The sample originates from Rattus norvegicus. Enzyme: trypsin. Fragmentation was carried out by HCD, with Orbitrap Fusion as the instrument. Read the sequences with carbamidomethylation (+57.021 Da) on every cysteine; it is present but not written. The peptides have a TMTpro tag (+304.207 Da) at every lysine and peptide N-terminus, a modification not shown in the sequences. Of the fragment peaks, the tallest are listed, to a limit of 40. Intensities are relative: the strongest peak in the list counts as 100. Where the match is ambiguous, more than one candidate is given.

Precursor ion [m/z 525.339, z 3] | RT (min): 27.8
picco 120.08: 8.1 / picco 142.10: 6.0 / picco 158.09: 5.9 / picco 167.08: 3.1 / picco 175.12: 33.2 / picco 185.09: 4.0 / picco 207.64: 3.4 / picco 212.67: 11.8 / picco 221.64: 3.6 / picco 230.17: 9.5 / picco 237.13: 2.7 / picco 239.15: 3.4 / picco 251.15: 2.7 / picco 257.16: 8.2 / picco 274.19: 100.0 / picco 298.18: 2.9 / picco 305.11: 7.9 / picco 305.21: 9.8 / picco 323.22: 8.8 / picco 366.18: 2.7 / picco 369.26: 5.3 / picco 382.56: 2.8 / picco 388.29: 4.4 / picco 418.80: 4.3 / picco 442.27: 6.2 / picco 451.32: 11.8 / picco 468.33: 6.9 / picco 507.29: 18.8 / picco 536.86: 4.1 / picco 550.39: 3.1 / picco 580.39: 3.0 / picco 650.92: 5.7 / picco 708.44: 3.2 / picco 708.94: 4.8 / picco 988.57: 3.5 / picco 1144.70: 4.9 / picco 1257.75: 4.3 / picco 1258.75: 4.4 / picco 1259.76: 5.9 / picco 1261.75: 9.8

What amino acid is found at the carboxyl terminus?
The residue is arginine (R).

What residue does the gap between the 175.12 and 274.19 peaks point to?
A gap of 99.07 fits valine (V), residue mass 99.07.

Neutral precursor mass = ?
The calculation (m/z − 1.00728) × 3 returns 1572.995 Da.

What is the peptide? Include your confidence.
KVVHLDVR
ID confidence: very high

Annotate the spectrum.
158.09: y1-NH3
175.12: y1
237.13: internal-VH
251.15: internal-HL
257.16: y2-NH3
274.19: y2
305.21: whole tag
366.18: internal-HLD
369.26: b1^2
418.80: b2^2
468.33: b3^2
536.86: b4^2
650.92: b6^2

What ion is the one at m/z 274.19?
m/z 274.19 is identified as y2, representing the last 2 residues (VR), charge 1+.

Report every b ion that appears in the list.
b1, b2, b3, b4 and b6.

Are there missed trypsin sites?
Missed cleavages: 1; C-terminal to K1.